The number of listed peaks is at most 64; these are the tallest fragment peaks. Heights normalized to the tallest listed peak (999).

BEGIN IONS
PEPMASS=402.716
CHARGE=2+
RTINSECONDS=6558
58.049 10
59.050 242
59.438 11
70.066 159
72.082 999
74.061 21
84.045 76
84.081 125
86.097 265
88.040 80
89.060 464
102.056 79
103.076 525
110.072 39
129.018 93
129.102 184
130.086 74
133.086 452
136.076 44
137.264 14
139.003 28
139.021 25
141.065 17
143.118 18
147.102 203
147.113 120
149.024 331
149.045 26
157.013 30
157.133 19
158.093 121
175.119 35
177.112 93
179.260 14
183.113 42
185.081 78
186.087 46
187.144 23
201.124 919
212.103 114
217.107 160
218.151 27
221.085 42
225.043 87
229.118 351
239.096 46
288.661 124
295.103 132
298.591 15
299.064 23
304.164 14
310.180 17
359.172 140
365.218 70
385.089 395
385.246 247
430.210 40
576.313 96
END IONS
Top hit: VEPNFAK - 0.75; or another sequence or form - 0.25
Identified fragments: {"70.066": "P immonium", "72.082": "V immonium", "84.045": "E-H2O immonium", "84.081": "K-NH3 immonium", "102.056": "E immonium", "129.102": "y_1-H2O", "130.086": "y_1-NH3", "147.113": "y_1", "201.124": "a_2", "218.151": "y_2", "229.118": "b_2", "288.661": "y_5(2+)", "359.172": "internal-PNF", "365.218": "y_3", "430.210": "internal-PNFA", "576.313": "y_5"}

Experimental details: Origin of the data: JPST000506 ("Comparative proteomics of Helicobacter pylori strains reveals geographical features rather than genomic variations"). The sample: organism: Helicobacter pylori. Peptides were generated by digestion with trypsin.